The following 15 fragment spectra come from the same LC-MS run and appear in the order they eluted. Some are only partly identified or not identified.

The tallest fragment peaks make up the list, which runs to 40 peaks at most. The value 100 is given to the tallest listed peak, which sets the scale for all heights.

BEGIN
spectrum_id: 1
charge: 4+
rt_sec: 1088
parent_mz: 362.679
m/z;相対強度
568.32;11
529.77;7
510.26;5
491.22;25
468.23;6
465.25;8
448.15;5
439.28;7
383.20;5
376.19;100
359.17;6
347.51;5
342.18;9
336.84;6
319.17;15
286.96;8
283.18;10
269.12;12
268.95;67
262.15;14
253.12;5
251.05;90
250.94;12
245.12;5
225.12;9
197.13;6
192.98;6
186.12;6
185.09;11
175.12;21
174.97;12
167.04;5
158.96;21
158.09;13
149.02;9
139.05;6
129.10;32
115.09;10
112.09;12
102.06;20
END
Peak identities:
y1 +R 175.12
y2 +S 262.15
y3 +G 319.17
y4 +G 376.19
y5 +D 491.22
y9(2+) 465.25
y10(2+) +E 529.77
y1-NH3 158.09
y2-NH3 245.12
y4-NH3 359.17
internal-PGK 283.18
internal-RPGK 439.28
imm. E 102.06
imm. R-NH3 112.09
First choice: M(ox)ELERPGKDGGSR
Match confidence: 99%
Residues whose order the peaks leave open: M1-L3, R5-K8

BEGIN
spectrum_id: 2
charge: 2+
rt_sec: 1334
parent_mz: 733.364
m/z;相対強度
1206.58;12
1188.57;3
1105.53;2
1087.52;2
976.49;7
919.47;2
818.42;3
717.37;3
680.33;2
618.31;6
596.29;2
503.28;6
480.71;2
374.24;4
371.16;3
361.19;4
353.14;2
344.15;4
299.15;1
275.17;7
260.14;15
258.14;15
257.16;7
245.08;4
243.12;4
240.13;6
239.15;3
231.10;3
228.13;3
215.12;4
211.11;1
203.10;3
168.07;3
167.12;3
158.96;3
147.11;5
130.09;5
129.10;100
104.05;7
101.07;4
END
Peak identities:
y1 +K 147.11
y2 +Q 275.17
y3 +V 374.24
y4 +E 503.28
y5 +D 618.31
y6 +V 717.37
y7 +T 818.42
y8 +T 919.47
y9 +G 976.49
y10 +E 1105.53
y11 +T 1206.58
b2 +MK 260.14
b3 +T 361.19
y1-H2O 129.10
y1-NH3 130.09
y2-H2O 257.16
y2-NH3 258.14
y10-H2O 1087.52
y11-H2O 1188.57
b2-NH3 243.12
internal-TT 203.10
internal-VQ 228.13
internal-TE 231.10
internal-DE 245.08
internal-VDE 344.15
imm. Q 101.07
imm. M 104.05
First choice: MKTEGTTVDEVQK
Match confidence: 99%
Residues whose order the peaks leave open: M1-K2

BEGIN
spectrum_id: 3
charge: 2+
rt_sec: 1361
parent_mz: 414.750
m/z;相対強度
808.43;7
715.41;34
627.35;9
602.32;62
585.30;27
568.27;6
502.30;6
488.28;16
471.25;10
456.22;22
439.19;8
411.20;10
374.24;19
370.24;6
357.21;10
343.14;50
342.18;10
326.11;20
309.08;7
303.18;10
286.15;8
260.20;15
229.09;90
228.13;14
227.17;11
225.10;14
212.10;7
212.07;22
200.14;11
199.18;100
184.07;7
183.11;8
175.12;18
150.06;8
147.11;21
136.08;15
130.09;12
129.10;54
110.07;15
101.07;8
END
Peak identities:
y1 +K 147.11
y2 +L 260.20
y3 +N 374.24
y4 +N 488.28
y5 +N 602.32
y6 +I 715.41
b2 +II 227.17
y1-H2O 129.10
y1-NH3 130.09
y3-NH3 357.21
y4-NH3 471.25
y5-NH3 585.30
a2 199.18
internal-IN-CO 200.14
internal-IN 228.13
internal-NN 229.09
internal-INN 342.18
internal-NNN 343.14
internal-INNN 456.22
First choice: IINNNLK
Match confidence: 98%
Residues whose order the peaks leave open: none

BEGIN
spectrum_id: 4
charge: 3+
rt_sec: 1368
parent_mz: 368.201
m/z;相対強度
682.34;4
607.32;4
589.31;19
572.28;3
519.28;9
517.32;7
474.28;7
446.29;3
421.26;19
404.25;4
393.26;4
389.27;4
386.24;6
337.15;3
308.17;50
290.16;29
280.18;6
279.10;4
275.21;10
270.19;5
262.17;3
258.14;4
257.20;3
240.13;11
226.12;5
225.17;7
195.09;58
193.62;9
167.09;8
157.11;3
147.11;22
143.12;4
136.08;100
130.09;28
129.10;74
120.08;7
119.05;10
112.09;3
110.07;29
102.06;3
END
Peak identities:
y1 +K 147.11
y2 +K 275.21
y3 +E 404.25
y4 +D 519.28
y5 +Y 682.34
b2 +HG 195.09
b3 +I 308.17
b4 +L 421.26
y1-H2O 129.10
y1-NH3 130.09
y2-H2O 257.20
y3-H2O 386.24
y3-H2O(2+) 193.62
b3-H2O 290.16
a2 167.09
a3 280.18
a4 393.26
internal-EK-H2O 240.13
internal-EK 258.14
internal-YD 279.10
imm. E 102.06
imm. H 110.07
imm. Y 136.08
First choice: HGILYDEKK
Match confidence: 99%
Residues whose order the peaks leave open: H1-G2

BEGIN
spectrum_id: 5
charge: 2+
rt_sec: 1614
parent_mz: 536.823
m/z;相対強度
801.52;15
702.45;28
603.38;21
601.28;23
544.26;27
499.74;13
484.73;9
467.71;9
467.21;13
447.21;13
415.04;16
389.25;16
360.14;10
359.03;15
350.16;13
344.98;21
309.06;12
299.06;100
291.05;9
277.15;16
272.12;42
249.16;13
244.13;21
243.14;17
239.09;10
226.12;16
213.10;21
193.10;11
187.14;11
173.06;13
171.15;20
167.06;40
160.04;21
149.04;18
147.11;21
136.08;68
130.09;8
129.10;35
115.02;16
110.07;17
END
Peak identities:
y1 +K 147.11
y3 +NK 389.25
y5 +TI 603.38
y6 +V 702.45
y7 +V 801.52
b2 +DG 173.06
b3 +V 272.12
y1-H2O 129.10
y1-NH3 130.09
a3 244.13
First choice: DGVVVTINKK
Match confidence: 95%
Residues whose order the peaks leave open: D1-G2, T6-I7, N8-K9

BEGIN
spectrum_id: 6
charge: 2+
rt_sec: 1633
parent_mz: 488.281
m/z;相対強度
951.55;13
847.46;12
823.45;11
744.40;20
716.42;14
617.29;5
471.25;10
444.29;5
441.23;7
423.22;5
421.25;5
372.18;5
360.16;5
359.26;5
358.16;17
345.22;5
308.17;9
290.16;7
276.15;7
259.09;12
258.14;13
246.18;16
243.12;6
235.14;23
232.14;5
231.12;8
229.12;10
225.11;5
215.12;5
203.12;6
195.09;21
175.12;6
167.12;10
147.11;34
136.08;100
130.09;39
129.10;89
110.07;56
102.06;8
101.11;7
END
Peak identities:
y1 +K 147.11
y2 +V 246.18
y3 +I 359.26
y6 +VEE 716.42
y7 +M 847.46
b5 617.29
y1-H2O 129.10
y1-NH3 130.09
b2-NH3 243.12
a1 101.11
internal-VEE 358.16
internal-MVE 360.16
internal-EEI 372.18
internal-VEEI 471.25
imm. E 102.06
First choice: KMVEEIVK
Match confidence: 99%
Residues whose order the peaks leave open: V3-E5

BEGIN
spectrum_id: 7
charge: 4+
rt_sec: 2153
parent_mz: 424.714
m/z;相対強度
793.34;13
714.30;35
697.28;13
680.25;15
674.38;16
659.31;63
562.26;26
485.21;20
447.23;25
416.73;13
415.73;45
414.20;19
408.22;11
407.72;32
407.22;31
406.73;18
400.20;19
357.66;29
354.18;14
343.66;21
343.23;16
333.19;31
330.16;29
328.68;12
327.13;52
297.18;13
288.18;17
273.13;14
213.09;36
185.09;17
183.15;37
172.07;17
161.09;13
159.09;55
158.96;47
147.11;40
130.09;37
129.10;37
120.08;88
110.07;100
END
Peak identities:
y1 +K 147.11
y2 +W 333.19
y3 +N 447.23
y4 +D 562.26
y5 +P 659.31
y5(2+) 330.16
b2 +NG 172.07
b7 714.30
b7(2+) 357.66
b8(2+) +L 414.20
y1-H2O 129.10
y1-NH3 130.09
b7-NH3 697.28
internal-PD-CO 185.09
internal-PD 213.09
internal-PDN 327.13
imm. H 110.07
imm. W 159.09
First choice: NGGPNHHLPLPDNWK
Match confidence: 98%
Residues whose order the peaks leave open: N1-G2, G3-H7, P9-L10

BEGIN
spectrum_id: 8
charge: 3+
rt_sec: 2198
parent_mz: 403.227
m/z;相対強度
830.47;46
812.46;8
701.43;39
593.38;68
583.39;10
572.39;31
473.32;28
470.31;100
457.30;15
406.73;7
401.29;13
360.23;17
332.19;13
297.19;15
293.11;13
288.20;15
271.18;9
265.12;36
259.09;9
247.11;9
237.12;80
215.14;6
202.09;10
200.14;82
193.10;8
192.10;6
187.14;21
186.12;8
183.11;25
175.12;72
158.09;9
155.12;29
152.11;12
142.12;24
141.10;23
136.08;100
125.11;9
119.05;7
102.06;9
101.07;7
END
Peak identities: nothing assigned
First choice: unassigned

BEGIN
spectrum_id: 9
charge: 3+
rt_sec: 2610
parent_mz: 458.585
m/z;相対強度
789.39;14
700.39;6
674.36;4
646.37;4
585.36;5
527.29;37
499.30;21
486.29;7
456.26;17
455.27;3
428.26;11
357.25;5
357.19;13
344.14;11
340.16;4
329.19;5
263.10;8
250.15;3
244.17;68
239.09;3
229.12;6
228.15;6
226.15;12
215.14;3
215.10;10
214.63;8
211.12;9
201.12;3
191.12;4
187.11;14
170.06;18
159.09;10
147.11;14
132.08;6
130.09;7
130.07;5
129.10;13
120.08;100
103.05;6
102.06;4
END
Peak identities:
y1 +K 147.11
y2 +P 244.17
y3 +I 357.25
y4 +E 486.29
y5 +V 585.36
y6 +D 700.39
b2 +AR 228.15
b3 +E 357.19
b4 +V 456.26
b5 +A 527.29
b6 +F 674.36
b7 +D 789.39
y1-H2O 129.10
y1-NH3 130.09
y2-H2O 226.15
b2-NH3 211.12
b3-NH3 340.16
a3 329.19
a4 428.26
a5 499.30
a6 646.37
internal-DV-CO 187.11
internal-EV-CO 201.12
internal-DV 215.10
internal-EV 229.12
internal-FD 263.10
internal-DVE 344.14
imm. E 102.06
imm. F 120.08
First choice: AREVAFDVEIPK
Match confidence: 99%
Residues whose order the peaks leave open: A1-R2

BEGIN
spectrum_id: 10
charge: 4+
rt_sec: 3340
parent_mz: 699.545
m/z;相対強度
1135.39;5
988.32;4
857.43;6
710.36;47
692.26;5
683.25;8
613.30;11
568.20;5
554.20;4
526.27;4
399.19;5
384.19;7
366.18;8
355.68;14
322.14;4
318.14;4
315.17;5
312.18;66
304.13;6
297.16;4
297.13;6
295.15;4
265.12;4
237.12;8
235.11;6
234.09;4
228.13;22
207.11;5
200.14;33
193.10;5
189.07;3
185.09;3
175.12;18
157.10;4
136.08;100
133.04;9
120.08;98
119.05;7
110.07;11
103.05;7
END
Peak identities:
y1 +R 175.12
y2 +H 312.18
y4 +VD 526.27
y5 +S 613.30
y6 +P 710.36
y6(2+) 355.68
y7 +F 857.43
b8 988.32
b9 +F 1135.39
b9(2+) 568.20
b11(2+) +FT 692.26
y2-NH3 295.15
b11-H2O(2+) 683.25
a1 133.04
a2 234.09
internal-PS-CO 157.10
internal-PS 185.09
internal-YA-CO 207.11
internal-YA 235.11
internal-TY-CO 237.12
internal-TY 265.12
internal-TGY-H2O 304.13
internal-TGY 322.14
internal-PSVD 399.19
imm. H 110.07
imm. F 120.08
imm. Y 136.08
First choice: C(cam)TDDAHC(cam)QFFTYATGYFPSVDHR
Match confidence: 90%
Residues whose order the peaks leave open: C1-Q8, F10-T11, Y12-Y16, V20-D21

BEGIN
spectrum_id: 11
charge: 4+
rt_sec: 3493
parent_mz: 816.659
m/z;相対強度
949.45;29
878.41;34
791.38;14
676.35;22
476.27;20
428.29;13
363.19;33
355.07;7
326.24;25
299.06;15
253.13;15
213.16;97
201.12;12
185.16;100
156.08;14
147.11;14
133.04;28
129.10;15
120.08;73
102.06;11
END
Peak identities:
y1 +K 147.11
y3 +SE 363.19
y4 +I 476.27
y6 +AE 676.35
y7 +D 791.38
y8 +S 878.41
y9 +A 949.45
b2 +VL 213.16
b3 +I 326.24
y1-H2O 129.10
a2 185.16
internal-SL 201.12
imm. E 102.06
imm. F 120.08
imm. C(cam) 133.04
First choice: VLIVEPEGIKQEHTFSSLFC(cam)ASDAEISEK
Match confidence: 90%
Residues whose order the peaks leave open: V1-L2, V4-C20, A24-E25, S27-E28

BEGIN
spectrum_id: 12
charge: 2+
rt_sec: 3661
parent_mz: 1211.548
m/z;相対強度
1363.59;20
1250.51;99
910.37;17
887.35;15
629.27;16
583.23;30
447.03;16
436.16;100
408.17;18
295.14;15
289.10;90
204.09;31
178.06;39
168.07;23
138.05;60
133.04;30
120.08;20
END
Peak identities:
y7 910.37
y10 +PQD 1250.51
y11 +L 1363.59
b2 +C(cam)Q 289.10
b3 +F 436.16
b4 +F 583.23
a1 133.04
a3 408.17
internal-FF 295.14
internal-PQDC(cam)K 629.27
imm. F 120.08
First choice: C(cam)QFFIYSLLPQDC(cam)KEEGC(cam)K
Match confidence: 90%
Residues whose order the peaks leave open: C1-Q2, I5-L8, P10-D12, C13-K19

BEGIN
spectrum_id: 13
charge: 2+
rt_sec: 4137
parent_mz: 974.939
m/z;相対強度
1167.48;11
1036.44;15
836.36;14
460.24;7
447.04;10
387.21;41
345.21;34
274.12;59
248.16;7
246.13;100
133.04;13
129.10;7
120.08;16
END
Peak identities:
y2 +TK 248.16
y3 +P 345.21
y4 +D 460.24
y8 836.36
y10 +AE 1036.44
y11 +M 1167.48
b2 +C(cam)L 274.12
b3 +L 387.21
y1-H2O 129.10
a1 133.04
a2 246.13
imm. F 120.08
First choice: C(cam)LLFTFMAESSSDDPTK
Match confidence: 99%
Residues whose order the peaks leave open: C1-L2, F4-F6, A8-E9, S10-D13, T16-K17

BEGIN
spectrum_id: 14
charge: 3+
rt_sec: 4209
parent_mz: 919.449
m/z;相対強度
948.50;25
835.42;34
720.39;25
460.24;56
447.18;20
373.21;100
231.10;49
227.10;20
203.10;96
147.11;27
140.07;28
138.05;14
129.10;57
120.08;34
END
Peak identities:
y1 +K 147.11
y3 +PE 373.21
y4 +S 460.24
y6 +LF 720.39
y7 +D 835.42
y8 +I 948.50
b2 +TE 231.10
y1-H2O 129.10
a2 203.10
internal-PE 227.10
imm. F 120.08
First choice: TEDGFSLKEQLQDM(ox)GLIDLFSPEK
Match confidence: 90%
Residues whose order the peaks leave open: T1-E2, D3-L16, L19-F20, P22-E23

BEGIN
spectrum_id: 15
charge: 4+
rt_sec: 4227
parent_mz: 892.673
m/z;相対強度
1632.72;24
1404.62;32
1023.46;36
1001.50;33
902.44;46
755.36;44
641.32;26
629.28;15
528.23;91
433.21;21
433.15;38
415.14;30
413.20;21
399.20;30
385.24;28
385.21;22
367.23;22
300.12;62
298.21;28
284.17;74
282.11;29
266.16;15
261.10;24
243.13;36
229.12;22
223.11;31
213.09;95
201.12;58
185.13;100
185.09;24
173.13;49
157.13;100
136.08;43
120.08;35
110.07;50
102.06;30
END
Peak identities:
y2 +HK 284.17
y3 +D 399.20
y5 +IE 641.32
y6 +N 755.36
y7 +F 902.44
y8 +V 1001.50
y11 +NC(cam)E 1404.62
y13 +DI 1632.72
b2 +AL 185.13
b3 +L 298.21
b4 +S 385.24
y2-H2O 266.16
b4-H2O 367.23
a2 157.13
internal-LS-CO 173.13
internal-PD-CO 185.09
internal-LS 201.12
internal-PD 213.09
internal-DL 229.12
internal-IE 243.13
internal-PDS-H2O 282.11
internal-PDS 300.12
internal-PDSI 413.20
internal-PDSID 528.23
imm. E 102.06
imm. H 110.07
imm. F 120.08
imm. Y 136.08
First choice: ALLSYSIETSDLETPDSIDINC(cam)EVFNIEDHK
Match confidence: 90%
Residues whose order the peaks leave open: A1-L2, Y5-I18, D19-I20, N21-E23, I27-E28, H30-K31

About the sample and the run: Material from Mus musculus was analysed. The study used heparin affinity proteomics to identify heparin-binding proteins in pancreas and plasma of normal mice and mice with caerulein-induced acute pancreatitis. This dataset covers the heparin-bound fraction of plasma from normal mice and mice with acute pancreatitis. Digest: trypsin. MS instrument: Q Exactive.